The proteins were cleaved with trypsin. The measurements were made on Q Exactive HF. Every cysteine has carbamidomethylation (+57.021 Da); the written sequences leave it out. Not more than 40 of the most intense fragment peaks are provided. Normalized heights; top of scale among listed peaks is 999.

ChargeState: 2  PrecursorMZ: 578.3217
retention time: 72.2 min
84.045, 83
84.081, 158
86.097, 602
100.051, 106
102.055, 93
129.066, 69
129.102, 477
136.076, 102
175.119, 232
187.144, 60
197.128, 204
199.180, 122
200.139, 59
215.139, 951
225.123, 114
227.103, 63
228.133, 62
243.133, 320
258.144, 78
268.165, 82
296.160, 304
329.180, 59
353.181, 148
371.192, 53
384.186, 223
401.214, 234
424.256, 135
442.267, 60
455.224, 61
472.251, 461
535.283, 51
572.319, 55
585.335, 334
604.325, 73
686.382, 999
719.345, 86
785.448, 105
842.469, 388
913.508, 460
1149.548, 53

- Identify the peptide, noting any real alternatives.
  ELAGVTIAPER - 99%

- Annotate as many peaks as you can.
  686.382 = y6; 215.139 = a2; 86.097 = immonium L/I; 472.251 = y4; 913.508 = y9; 842.469 = y8; 585.335 = y5; 243.133 = b2; 296.160 = b3-H2O; 401.214 = y3; 175.119 = y1; 384.186 = y3-NH3; 353.181 = b4-H2O; 225.123 = b2-H2O; 785.448 = y7; 102.055 = a1; 84.045 = immonium E-H2O; 258.144 = GVT internal; 129.066 = AG internal; 227.103 = PE internal; 228.133 = AGV internal; 455.224 = y4-NH3; 329.180 = AGVT internal; 371.192 = b4

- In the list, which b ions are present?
  b2 and b4.

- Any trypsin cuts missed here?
  Count: 0.